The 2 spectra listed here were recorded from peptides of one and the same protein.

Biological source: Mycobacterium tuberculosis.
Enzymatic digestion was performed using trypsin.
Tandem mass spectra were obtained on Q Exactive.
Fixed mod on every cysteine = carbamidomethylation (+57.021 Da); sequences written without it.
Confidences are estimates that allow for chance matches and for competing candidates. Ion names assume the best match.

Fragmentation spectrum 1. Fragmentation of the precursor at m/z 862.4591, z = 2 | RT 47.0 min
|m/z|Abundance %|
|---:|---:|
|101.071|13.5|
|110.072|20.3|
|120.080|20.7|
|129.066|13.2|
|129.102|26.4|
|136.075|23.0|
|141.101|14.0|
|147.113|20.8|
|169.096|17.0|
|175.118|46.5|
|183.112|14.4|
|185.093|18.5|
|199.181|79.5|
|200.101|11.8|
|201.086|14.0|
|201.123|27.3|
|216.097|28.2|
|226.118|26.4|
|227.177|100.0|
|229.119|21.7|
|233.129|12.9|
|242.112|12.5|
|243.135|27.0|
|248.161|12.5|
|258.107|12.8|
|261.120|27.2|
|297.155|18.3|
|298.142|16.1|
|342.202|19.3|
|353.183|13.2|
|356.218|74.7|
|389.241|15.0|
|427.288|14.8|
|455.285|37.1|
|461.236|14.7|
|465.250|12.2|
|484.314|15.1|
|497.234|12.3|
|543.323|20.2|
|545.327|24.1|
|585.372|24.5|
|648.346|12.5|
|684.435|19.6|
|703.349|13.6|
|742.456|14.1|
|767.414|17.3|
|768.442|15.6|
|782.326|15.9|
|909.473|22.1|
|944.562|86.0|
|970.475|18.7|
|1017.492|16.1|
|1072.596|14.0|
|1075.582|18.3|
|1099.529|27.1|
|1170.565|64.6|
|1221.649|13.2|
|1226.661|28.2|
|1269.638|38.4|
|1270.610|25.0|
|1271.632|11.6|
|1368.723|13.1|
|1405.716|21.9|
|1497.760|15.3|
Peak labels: y1 (147.113), y3 (389.241), y8 (970.475), y9 (1099.529), y10 (1170.565), y11 (1269.638), y12 (1368.723), y13 (1497.760), b2 (227.177), b3 (356.218), b4 (455.285), y1-H2O (129.102), y4-H2O (484.314), a2 (199.181), int LEV (342.202), Imm-H (110.072)
Candidate: LLEVVAESDEHLLEK [very strong]

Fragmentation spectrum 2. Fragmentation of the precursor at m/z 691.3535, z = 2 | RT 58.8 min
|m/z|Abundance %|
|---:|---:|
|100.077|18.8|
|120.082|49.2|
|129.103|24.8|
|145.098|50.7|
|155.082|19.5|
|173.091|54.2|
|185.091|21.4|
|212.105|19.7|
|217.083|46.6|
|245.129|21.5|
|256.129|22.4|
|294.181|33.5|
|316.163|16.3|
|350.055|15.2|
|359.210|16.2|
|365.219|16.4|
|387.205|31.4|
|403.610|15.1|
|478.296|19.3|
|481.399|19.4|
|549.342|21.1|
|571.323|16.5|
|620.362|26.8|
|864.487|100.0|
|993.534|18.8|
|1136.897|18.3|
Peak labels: y2 (294.181), y3 (365.219), y4 (478.296), y5 (549.342), y6 (620.362), y8 (864.487), y9 (993.534), b2 (173.091), y1-H2O (129.103), b2-H2O (155.082), b3-H2O (256.129), a2 (145.098), int PF (245.129), int PFA (316.163), int PFAALA (571.323), Imm-F (120.082)
Candidate: ATTDEPFAALAFK [very strong]

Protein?
Elongation factor G (fusA, P9WNM7).

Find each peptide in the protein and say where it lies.
LLEVVAESDEHLLEK (219-233), ATTDEPFAALAFK (308-320).

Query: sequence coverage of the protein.
Coverage: 28 of 701 residues, 4%.